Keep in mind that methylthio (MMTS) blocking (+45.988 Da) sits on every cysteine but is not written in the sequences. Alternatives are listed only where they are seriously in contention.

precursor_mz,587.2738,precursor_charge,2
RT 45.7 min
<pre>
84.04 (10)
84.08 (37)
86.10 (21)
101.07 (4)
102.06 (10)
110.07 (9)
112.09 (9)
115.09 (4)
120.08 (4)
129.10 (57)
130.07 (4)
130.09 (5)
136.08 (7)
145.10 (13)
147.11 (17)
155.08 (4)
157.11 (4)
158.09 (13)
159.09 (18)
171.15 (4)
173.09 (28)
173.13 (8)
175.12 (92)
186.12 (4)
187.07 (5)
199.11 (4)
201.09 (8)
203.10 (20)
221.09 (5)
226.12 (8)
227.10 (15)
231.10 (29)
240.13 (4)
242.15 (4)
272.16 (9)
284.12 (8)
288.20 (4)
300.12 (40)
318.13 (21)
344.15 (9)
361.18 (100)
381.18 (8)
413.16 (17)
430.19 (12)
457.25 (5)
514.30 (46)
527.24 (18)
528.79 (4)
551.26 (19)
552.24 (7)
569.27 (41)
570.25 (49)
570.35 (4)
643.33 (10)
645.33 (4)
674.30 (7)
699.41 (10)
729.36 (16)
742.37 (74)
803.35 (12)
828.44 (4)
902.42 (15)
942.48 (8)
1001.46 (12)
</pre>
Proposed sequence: ATGDADEPELR
Estimated probability: 0.99
Formula: C47H76N14O21
Theoretical neutral mass: 1172.5309 Da
Precursor mass error: +1.8 ppm
Bond coverage: 4 of 10
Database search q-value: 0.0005
Identified fragments: 175.12 is y1 | 514.30 is y4 | 173.09 is b2 | 86.10 is imm(L/I) | 158.09 is y1-NH3 | 145.10 is a2 | 1001.46 is y9 | 84.04 is imm(E-H2O) | 102.06 is imm(E) | 112.09 is imm(R-NH3) | 155.08 is b2-H2O | 157.11 is y1-H2O | 288.20 is y2

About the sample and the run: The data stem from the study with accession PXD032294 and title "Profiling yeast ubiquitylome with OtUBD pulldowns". The sample is from Saccharomyces cerevisiae. Sample details: material: whole cell lysate, affinity pulldown eluate; medium: YPD; time: mid-exponential phase. The proteins were cleaved with trypsin. Instrument used: Q Exactive.